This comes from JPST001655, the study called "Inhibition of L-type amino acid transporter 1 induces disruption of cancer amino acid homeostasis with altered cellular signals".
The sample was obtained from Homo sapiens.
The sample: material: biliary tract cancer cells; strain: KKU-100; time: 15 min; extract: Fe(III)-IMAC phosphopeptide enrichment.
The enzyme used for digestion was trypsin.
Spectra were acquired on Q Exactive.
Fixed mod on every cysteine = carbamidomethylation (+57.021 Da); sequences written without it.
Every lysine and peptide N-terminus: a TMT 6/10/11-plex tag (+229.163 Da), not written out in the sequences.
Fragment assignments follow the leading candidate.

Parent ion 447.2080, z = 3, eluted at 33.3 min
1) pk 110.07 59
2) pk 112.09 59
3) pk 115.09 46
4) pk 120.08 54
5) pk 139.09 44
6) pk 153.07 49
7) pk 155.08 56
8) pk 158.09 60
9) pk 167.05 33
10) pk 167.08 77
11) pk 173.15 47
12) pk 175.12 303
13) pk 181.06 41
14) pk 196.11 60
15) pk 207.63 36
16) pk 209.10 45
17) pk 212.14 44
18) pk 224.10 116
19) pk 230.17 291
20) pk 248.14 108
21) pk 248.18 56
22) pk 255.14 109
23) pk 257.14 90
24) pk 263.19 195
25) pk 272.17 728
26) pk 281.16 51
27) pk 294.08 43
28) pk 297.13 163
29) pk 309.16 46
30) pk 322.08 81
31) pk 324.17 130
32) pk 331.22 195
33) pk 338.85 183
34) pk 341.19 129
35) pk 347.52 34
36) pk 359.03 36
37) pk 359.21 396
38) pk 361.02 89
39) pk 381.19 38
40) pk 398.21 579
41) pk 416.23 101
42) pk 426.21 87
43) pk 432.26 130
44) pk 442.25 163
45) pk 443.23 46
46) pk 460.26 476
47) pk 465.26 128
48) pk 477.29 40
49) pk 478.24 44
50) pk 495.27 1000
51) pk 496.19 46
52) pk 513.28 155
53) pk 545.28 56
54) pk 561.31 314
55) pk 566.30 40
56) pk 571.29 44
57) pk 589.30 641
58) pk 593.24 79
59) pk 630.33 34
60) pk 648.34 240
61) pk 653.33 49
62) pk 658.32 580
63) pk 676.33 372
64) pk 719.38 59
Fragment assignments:
112.09,immonium R-17
155.08,int. PG
158.09,y1-17
175.12,y1
230.17,cleaved tag
248.14,y5-98^2+
255.14,y2-17
272.17,y2
297.13,y5^2+
322.08,int. PGS(+79.97)
331.22,a1
341.19,y3-98
359.21,b1
398.21,y4-98
432.26,a2
442.25,b2-18
460.26,b2
495.27,y5-98
496.19,y4
561.31,a3
566.30,y6-98
571.29,b3-18
589.30,b3
593.24,y5
648.34,a4
653.33,y7-98
658.32,b4-18
676.33,b4
Ranked matches: {"ETESAPGS(+79.97)PR": 0.99}
Modified residues: phosphorylation on S8
Theoretical neutral mass: 1338.6020 Da
Mass error: +0.2 ppm
Protein: La-related protein 1 (LARP1, Q6PKG0)
Protein positions: 514-523
Protein's organism: Homo sapiens
Neutral mass: 1338.602 Da
Stretches of unproven order: G7-S8